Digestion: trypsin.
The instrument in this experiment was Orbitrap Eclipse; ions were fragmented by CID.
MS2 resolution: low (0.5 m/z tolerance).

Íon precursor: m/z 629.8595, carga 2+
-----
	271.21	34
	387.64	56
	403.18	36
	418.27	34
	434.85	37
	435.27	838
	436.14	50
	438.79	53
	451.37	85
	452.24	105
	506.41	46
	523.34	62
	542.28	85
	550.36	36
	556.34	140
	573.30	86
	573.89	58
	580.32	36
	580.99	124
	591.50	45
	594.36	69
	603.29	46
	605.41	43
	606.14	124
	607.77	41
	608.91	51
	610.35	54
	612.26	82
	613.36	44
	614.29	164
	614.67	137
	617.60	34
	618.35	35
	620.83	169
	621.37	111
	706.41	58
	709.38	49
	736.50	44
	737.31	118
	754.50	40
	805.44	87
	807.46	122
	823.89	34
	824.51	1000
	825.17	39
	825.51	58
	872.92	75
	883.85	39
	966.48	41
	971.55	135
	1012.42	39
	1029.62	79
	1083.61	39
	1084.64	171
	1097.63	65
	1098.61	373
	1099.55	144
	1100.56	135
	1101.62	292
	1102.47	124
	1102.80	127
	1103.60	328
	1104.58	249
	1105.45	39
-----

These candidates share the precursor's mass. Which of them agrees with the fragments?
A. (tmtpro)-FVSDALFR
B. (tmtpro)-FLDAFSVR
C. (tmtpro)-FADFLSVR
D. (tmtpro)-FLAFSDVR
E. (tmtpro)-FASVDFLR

(tmtpro)-FASVDFLR, candidate E. Ion matches (b and y): 7 for A, 3 for B, 6 for C, 3 for D and 11 for E.

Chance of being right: 99%
Peak annotations:
ion	m/z
y2-NH3	271.21
y3-NH3	418.27
y3	435.27
y3 isotope	436.14
b1	452.24
b2	523.34
y4	550.36
b3	610.35
parent-H2O++	620.83
b4	709.38
y6	736.50
y7	807.46
b5	824.51
b6	971.55
b7	1084.64